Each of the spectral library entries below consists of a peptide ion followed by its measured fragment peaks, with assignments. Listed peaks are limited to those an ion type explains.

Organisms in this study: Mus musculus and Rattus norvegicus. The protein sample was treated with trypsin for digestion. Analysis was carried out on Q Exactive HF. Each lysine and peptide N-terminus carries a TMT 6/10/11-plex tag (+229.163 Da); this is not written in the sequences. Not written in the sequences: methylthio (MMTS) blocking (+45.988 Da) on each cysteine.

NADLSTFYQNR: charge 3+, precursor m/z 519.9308
(112.086,2) (imm. R-NH3)
(120.080,48) (imm. F)
(136.075,30) (imm. Y)
(158.091,6) (y1-NH3)
(175.118,13) (y1)
(221.127,11) (internal TF-CO)
(230.169,24) (intact tag)
(249.122,2) (internal TF)
(272.136,11) (y2-NH3)
(289.160,6) (y2)
(292.127,5) (internal YQ)
(316.216,6) (a1)
(344.211,22) (b1)
(387.253,12) (a2)
(400.190,7) (y3-NH3)
(415.248,20) (b2)
(417.218,18) (y3)
(513.248,3) (b3-NH3)
(530.274,100) (b3)
(563.254,3) (y4-NH3)
(580.280,40) (y4)
(615.367,3) (a4)
(643.357,23) (b4)
(702.395,2) (a5)
(712.378,16) (b5-H2O)
(727.348,24) (y5)
(730.388,9) (b5)
(813.427,11) (b6-H2O)
(828.395,14) (y6)
(831.438,5) (b6)
(915.427,5) (y7)
Estimated probability: 0.99

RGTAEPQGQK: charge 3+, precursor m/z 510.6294
(193.638,7) (b1^2)
(226.117,19) (internal PQ)
(230.169,78) (intact tag)
(272.673,5) (b3^2)
(372.711,77) (b5^2)
(376.273,52) (y1)
(385.221,7) (y5-NH3^2)
(386.267,7) (b1)
(393.734,30) (y5^2)
(421.237,38) (b6^2)
(426.262,6) (b2-NH3)
(485.267,34) (b7^2)
(487.304,7) (y2-NH3)
(504.331,20) (y2)
(504.625,33) (p-H2O^3)
(504.956,60) (p-NH3^3)
(513.777,16) (b8^2)
(527.311,46) (b3-NH3)
(544.336,9) (b3)
(561.352,100) (y3)
(577.807,7) (b9^2)
(587.379,20) (a4)
(598.348,31) (b4-NH3)
(615.374,8) (b4)
(672.384,30) (y4-NH3)
(689.411,21) (y4)
(716.423,34) (a5)
(727.390,47) (b5-NH3)
(744.414,61) (b5)
(786.463,41) (y5)
Estimated probability: 0.99

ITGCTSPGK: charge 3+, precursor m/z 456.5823
(230.169,100) (intact tag)
(265.677,55) (y3^2)
(309.192,2) (y4^2)
(315.257,25) (a1)
(343.252,31) (b1)
(376.273,32) (y1)
(416.304,4) (a2)
(426.288,4) (b2-H2O)
(433.295,100) (y2)
(444.299,15) (b2)
(473.324,3) (a3)
(501.320,32) (b3)
(530.347,74) (y3)
(617.377,5) (y4)
(622.321,11) (a4)
(650.314,32) (b4)
(723.368,10) (a5)
(733.352,22) (b5-H2O)
(751.364,20) (b5)
(810.399,8) (a6)
(820.379,6) (b6-H2O)
(838.395,9) (b6)
Estimated probability: 0.99